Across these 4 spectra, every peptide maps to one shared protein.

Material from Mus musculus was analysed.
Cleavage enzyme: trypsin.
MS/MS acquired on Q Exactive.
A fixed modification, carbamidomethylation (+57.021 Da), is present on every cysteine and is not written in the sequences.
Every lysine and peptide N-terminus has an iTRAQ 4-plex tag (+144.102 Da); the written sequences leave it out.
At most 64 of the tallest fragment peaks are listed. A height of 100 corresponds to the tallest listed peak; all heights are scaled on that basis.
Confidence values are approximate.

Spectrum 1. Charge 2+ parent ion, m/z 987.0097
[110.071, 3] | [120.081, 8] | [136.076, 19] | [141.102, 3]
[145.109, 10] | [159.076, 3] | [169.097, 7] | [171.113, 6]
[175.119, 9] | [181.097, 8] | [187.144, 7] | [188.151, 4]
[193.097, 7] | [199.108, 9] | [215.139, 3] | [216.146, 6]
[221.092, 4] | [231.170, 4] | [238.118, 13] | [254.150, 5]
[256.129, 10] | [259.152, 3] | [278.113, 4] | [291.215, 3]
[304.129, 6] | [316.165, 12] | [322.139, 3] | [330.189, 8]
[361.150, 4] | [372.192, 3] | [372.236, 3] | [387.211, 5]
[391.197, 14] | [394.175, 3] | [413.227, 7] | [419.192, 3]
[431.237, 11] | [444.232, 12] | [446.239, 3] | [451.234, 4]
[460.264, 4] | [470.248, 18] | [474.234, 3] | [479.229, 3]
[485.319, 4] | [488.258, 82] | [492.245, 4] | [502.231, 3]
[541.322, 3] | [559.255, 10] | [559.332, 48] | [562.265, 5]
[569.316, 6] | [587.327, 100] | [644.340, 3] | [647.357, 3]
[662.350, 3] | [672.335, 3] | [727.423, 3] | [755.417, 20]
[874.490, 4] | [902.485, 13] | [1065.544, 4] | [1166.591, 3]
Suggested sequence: AGGTGVPAFYTPTGYGTLV 0.99
What each peak is:
b6: 587.327
b5: 488.258
a6: 559.332
b8: 755.417
Y immonium: 136.076
b5-18: 470.248
b9: 902.485
internal PTG-18: 238.118
internal PAF: 316.165
b4: 431.237
internal PTG: 256.129
cleaved tag: 145.109
internal TP: 199.108
F immonium: 120.081
b3: 330.189
internal TP-18: 181.097
internal PA: 169.097
internal TL-28: 187.144
b4-18: 413.227
internal GY-28: 193.097
internal TP-28: 171.113
internal TGY-18: 304.129
b1: 216.146
b6-18: 569.316
internal GVP: 254.150
y2: 231.170
b10: 1065.544
internal GYG: 278.113
a9: 874.490
internal GY: 221.092
a1: 188.151
a5: 460.264
internal PTGY: 419.192
internal TL: 215.139
a8: 727.423
b11: 1166.591
internal PA-28: 141.102
internal TGY: 322.139
internal GT: 159.076
internal PAFY: 479.229

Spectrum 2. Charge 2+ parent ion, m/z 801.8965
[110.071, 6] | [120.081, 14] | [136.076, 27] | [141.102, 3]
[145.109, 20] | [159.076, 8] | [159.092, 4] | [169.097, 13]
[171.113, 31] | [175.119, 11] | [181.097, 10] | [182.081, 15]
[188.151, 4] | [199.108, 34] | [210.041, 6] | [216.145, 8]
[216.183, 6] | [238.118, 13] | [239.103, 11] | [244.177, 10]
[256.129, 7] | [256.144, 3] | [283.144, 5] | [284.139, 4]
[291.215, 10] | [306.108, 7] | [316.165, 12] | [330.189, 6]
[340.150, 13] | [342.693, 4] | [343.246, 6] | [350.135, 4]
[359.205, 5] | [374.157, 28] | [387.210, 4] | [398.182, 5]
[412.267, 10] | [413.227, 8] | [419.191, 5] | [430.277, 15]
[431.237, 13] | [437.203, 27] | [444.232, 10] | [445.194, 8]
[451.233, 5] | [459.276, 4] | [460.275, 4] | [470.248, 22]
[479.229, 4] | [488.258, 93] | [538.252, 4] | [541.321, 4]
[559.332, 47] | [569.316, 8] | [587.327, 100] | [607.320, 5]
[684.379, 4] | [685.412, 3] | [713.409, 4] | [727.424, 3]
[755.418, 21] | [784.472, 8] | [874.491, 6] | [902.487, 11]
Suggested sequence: AGGTGVPAFYTPTGY 0.99
What each peak is:
b6: 587.327
b5: 488.258
a6: 559.332
internal TP: 199.108
internal TP-28: 171.113
y4: 437.203
Y immonium: 136.076
b5-18: 470.248
b8: 755.418
cleaved tag: 145.109
y1: 182.081
F immonium: 120.081
y3: 340.150
b4: 431.237
internal PA: 169.097
internal PTG-18: 238.118
internal PAF: 316.165
b9: 902.487
y2: 239.103
internal TP-18: 181.097
b4-18: 413.227
b1: 216.145
b6-18: 569.316
internal GT: 159.076
internal PTG: 256.129
b3: 330.189
a9: 874.491
y4-18: 419.191
a1: 188.151
y5: 538.252
b7: 684.379
internal PAFY: 479.229
internal PA-28: 141.102
a8: 727.424

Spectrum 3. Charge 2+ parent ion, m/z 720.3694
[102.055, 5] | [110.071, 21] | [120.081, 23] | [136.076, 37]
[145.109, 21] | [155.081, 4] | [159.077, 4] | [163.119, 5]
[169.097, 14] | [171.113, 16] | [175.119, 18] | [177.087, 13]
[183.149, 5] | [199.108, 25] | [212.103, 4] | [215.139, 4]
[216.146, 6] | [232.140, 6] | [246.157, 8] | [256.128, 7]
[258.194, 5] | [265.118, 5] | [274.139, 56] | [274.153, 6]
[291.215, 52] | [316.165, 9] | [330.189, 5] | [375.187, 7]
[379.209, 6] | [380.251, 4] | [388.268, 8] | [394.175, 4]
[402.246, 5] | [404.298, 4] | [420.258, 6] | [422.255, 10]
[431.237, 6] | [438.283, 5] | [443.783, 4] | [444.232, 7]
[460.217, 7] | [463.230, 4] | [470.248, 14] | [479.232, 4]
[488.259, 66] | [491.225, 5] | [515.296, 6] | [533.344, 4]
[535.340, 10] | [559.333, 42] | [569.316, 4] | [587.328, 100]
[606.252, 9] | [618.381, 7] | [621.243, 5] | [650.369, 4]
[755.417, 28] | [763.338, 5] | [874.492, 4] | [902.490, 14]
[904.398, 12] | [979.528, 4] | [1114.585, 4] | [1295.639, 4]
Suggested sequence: AGGTGVPAFYTPTG 0.99
What each peak is:
b6: 587.328
b5: 488.259
y3: 274.139
a6: 559.333
Y immonium: 136.076
b8: 755.417
internal TP: 199.108
F immonium: 120.081
cleaved tag: 145.109
internal TP-28: 171.113
b5-18: 470.248
internal PA: 169.097
b9: 902.490
y2: 177.087
internal PAF: 316.165
y4: 375.187
y3-18: 256.128
b4: 431.237
b1: 216.146
b3: 330.189
internal YT: 265.118
b6-18: 569.316
a9: 874.492
internal PAFY: 479.232
y2-18: 159.077

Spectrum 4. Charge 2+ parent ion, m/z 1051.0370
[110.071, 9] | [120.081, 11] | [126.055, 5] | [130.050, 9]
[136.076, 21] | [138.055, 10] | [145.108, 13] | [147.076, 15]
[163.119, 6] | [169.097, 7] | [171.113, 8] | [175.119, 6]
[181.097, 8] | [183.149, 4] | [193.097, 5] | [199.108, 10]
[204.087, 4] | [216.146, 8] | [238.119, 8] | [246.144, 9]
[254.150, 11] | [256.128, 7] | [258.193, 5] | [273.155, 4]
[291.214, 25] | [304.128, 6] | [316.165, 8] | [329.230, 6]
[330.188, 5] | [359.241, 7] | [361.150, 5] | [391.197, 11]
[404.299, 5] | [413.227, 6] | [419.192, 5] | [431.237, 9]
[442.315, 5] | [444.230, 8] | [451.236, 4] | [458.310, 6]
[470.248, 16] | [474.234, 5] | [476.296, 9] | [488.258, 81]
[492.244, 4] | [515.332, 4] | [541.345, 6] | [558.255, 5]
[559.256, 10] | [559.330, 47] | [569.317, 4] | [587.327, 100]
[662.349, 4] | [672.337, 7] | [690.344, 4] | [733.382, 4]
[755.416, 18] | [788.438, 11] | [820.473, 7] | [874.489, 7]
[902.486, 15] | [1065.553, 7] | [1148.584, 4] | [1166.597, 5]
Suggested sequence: AGGTGVPAFYTPTGYGTLVQ 0.99
What each peak is:
b6: 587.327
b5: 488.258
a6: 559.330
Y immonium: 136.076
b8: 755.416
b5-18: 470.248
y1: 147.076
b9: 902.486
cleaved tag: 145.108
F immonium: 120.081
internal GVP: 254.150
internal TP: 199.108
y1-17: 130.050
y2: 246.144
b4: 431.237
internal TP-28: 171.113
internal PTG-18: 238.119
internal PAF: 316.165
internal TP-18: 181.097
b1: 216.146
b10: 1065.553
internal PTG: 256.128
internal PA: 169.097
a9: 874.489
b4-18: 413.227
b3: 330.188
b11: 1166.597
internal PTGY: 419.192
y6-18: 662.349
b11-18: 1148.584
b6-18: 569.317

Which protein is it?
Succinyl-CoA:3-ketoacid coenzyme A transferase 2A, mitochondrial (Oxct2a, Q9JJN4).

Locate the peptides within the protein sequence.
AGGTGVPAFYTPTG (147-160), AGGTGVPAFYTPTGY (147-161), AGGTGVPAFYTPTGYGTLV (147-165), AGGTGVPAFYTPTGYGTLVQ (147-166).

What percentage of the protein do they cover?
They cover 20 of 520 residues (4%).